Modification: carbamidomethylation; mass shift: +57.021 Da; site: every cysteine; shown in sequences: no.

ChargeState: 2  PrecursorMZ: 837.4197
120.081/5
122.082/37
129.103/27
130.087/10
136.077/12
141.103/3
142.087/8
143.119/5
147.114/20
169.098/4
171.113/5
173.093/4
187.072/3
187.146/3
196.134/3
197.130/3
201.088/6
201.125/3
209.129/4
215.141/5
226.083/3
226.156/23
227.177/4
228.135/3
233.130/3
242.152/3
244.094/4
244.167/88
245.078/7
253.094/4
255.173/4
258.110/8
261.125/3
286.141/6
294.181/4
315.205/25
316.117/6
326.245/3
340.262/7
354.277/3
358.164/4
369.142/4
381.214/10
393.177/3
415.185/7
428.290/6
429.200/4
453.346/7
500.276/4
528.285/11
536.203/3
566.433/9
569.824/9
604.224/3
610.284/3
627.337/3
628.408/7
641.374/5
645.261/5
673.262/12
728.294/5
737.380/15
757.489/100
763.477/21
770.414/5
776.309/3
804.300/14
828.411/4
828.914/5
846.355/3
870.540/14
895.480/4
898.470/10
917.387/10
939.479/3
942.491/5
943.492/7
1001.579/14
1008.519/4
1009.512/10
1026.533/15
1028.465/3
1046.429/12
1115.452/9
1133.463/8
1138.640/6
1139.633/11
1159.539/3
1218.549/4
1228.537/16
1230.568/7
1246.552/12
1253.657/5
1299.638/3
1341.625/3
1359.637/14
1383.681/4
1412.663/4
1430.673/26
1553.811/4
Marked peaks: 147.114 is y1 | 244.167 is y2 | 315.205 is y3 | 428.290 is y4 | 628.408 is y6 | 870.540 is y8 | 1001.579 is y9 | 1138.640 is y10 | 569.824 is y10++ | 1253.657 is y11 | 627.337 is y11++ | 737.380 is y13++ | 201.088 is b2 | 258.110 is b3 | 536.203 is b5 | 673.262 is b6 | 804.300 is b7 | 917.387 is b8 | 1046.429 is b9 | 1133.463 is b10 | 1246.552 is b11 | 1359.637 is b12 | 1430.673 is b13 | 129.103 is y1-H2O | 130.087 is y1-NH3 | 226.156 is y2-H2O | 1115.452 is b10-H2O | 1228.537 is b11-H2O | 1341.625 is b12-H2O | 1412.663 is b13-H2O | 173.093 is a2 | 776.309 is a7 | 1218.549 is a11 | 828.411 is prec-H2O++ | 828.914 is prec-NH3++ | 141.103 is int AP-CO | 169.098 is int AP | 187.072 is int EG | 201.125 is int SL | 227.177 is int LL | 253.094 is int DH | 136.077 is imm(Y)
Proposed sequence: AEGYDHMLESLLAPK, 0.99
Modified residues: none
Theoretical neutral mass: 1672.8131 Da
Error: +7.0 ppm
Protein match: Vitellogenin domain-containing protein (IscW_ISCW004526, B7PH02)

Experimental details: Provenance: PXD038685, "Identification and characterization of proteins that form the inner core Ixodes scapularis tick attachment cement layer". Species in the dataset: Ixodes scapularis and Oryctolagus cuniculus. Laser-captured cement from skin cryosections extracted in urea buffer, reduced (TCEP), alkylated (iodoacetamide), trypsin-digested in solution; nanoflow reversed-phase C18 LC-MS/MS on Easy NanoLC II with Q Exactive, searched against tick and rabbit proteins. Sample conditions: extract: urea protein extract, trypsin digest. Proteins were proteolysed with trypsin. Spectrometer: Q Exactive HF.